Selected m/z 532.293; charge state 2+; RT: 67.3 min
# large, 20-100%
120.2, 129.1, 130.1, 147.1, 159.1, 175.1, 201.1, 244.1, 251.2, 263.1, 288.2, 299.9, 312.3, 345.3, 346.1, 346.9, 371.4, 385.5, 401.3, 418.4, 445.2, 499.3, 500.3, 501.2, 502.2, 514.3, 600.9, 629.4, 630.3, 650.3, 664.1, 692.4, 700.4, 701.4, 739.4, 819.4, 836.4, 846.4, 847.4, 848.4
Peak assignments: {"y6": 700.4, "y5": 629.4, "y3": 401.3, "y4": 500.3, "imm(F)": 120.2, "y1": 175.1, "y2": 288.2, "y7": 847.4, "y5 M+1": 630.3, "y6 M+1": 701.4}
Peptide call: ESFAEVLLR - high
Modified residues: none | Molecular formula: C48H78N12O15 | Calculated mass: 1062.5710 Da | Explained intensity: 32% | Cleavages seen: 7 of 8 | Neutral mass: 1062.571 Da | Order not shown by the fragments: E1-S2

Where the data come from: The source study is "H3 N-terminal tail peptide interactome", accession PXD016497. The sample under study is from Xenopus laevis. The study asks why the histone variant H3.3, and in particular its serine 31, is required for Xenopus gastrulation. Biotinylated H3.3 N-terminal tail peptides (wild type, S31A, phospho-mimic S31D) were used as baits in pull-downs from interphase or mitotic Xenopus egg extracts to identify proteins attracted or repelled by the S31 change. Protease: trypsin. Instrument: Orbitrap Fusion; fragmentation: HCD. Fragment tolerance: 0.5 m/z.